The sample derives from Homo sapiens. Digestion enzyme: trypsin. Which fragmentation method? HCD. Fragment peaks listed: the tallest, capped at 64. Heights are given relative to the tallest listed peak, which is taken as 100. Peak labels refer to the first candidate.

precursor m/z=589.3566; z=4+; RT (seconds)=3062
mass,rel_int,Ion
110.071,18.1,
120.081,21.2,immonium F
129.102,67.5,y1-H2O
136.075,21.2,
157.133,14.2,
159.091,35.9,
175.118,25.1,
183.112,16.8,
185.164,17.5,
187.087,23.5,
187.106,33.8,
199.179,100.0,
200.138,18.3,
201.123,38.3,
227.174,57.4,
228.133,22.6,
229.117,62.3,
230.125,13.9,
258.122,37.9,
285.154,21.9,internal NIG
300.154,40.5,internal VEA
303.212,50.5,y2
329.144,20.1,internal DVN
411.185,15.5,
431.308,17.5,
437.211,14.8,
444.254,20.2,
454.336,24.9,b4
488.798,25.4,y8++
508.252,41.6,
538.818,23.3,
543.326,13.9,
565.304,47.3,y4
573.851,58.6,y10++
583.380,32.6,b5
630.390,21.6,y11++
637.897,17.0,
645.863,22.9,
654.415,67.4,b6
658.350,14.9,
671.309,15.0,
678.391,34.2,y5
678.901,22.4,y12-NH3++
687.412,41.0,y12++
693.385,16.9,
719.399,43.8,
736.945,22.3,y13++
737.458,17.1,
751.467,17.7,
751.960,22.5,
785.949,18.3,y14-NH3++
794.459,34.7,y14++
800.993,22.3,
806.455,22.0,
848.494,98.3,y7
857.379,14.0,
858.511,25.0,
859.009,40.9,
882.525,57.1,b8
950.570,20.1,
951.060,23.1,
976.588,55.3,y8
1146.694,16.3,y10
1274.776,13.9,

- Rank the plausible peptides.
  KLLVEALDVNIGIKGLIFDRK (0.99)

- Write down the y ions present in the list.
  y2, y4, y5, y7, y8, y10, y11, y12, y13 and y14.

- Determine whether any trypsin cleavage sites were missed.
  3 skipped, after K1, K14 and R20.